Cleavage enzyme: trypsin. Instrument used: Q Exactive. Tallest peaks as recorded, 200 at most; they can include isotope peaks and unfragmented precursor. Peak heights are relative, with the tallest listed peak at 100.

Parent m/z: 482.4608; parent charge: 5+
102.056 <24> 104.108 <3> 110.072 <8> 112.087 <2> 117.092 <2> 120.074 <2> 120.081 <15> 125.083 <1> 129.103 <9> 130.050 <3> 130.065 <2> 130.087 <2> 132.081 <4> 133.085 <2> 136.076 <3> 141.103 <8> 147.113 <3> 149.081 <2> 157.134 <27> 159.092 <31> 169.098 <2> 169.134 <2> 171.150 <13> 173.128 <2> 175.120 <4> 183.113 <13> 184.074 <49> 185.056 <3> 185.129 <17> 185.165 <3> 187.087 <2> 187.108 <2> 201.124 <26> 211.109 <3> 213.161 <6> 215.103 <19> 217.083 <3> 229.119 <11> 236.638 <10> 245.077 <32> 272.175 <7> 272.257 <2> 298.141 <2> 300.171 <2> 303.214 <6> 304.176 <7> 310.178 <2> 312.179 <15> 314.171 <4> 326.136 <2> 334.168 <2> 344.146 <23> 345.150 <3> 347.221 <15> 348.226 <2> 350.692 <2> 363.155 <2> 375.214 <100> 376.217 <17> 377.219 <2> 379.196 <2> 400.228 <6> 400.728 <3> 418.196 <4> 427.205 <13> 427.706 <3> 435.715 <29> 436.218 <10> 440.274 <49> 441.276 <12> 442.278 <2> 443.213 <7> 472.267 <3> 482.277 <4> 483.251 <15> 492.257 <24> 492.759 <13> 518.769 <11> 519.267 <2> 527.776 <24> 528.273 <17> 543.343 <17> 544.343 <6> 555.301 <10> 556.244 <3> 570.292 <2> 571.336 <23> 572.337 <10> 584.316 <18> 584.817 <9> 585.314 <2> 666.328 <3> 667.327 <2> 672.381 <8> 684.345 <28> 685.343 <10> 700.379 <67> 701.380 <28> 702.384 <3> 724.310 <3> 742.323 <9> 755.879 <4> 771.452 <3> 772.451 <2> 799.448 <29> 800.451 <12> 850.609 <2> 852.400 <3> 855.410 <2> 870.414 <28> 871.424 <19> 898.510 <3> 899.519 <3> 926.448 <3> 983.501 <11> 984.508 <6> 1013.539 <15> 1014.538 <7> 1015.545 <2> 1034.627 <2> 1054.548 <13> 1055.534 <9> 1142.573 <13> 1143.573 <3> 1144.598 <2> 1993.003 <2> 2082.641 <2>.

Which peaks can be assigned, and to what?
147.113 y1 +K, 303.214 y2 +R, 440.274 y3 +H, 555.301 y4 +D, 684.345 y5 +E, 870.414 y6 +W, 435.715 y6(2+), 983.501 y7 +L, 492.257 y7(2+), 1054.548 y8 +A, 527.776 y8(2+), 584.316 y9(2+) +I, 755.879 y12(2+) +DEV, 304.176 b2 +RF, 375.214 b3 +A, 472.267 b4 +P, 236.638 b4(2+), 571.336 b5 +V, 700.379 b6 +E, 350.692 b6(2+), 799.448 b7 +V, 400.228 b7(2+), 898.510 b8 +V, 1013.539 b9 +D, 1142.573 b10 +E, 129.103 y1-18, 130.087 y1-17, 666.328 y5-18, 852.400 y6-18, 427.205 y6-17(2+), 518.769 y8-18(2+), 347.221 a3, 543.343 a5, 672.381 a6, 771.452 a7, 141.103 int(AP-28), 157.134 int(IA-28), 169.098 int(AP), 185.129 int(IA), 185.165 int(VI-28), 187.108 int(VD-28), 201.124 int(VE-28), 211.109 int(VE-18), 213.161 int(VI), 215.103 int(VD), 217.083 int(DE-28), 229.119 int(VE), 245.077 int(DE), 272.175 int(LW-28), 300.171 int(LW), 314.171 int(VVD), 326.136 int(VDE-18), 344.146 int(VDE), 443.213 int(EVVD), 102.056 immonium E, 110.072 immonium H, 112.087 immonium R-17, 120.081 immonium F, 159.092 immonium W, 345.150 int(VDE) iso1, 348.226 a3 iso1, 376.217 b3 iso1, 377.219 b3 iso2, 400.728 b7(2+) iso1, 427.706 y6-17(2+) iso1, 436.218 y6(2+) iso1, 441.276 y3 iso1, 442.278 y3 iso2, 492.759 y7(2+) iso1, 519.267 y8-18(2+) iso1, 528.273 y8(2+) iso1, 544.343 a5 iso1, 572.337 b5 iso1, 584.817 y9(2+) iso1, 585.314 y9(2+) iso2, 667.327 y5-18 iso1, 685.343 y5 iso1, 701.380 b6 iso1, 702.384 b6 iso2, 772.451 a7 iso1, 800.451 b7 iso1, 871.424 y6 iso1, 899.519 b8 iso1, 984.508 y7 iso1, 1014.538 b9 iso1, 1015.545 b9 iso2, 1143.573 b10 iso1

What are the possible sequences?
RFAPVEVVDEVIALWEDHRK
Probability: 0.99

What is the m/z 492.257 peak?
m/z 492.257 is due to y7(2+), that is, the last 7 residues (LWEDHRK), charge 2+.

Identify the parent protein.
Serine--tRNA ligase, cytoplasmic (NCU01443, Q7RWF9), residues 25 to 44.

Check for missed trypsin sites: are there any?
2 skipped, after R1 and R19.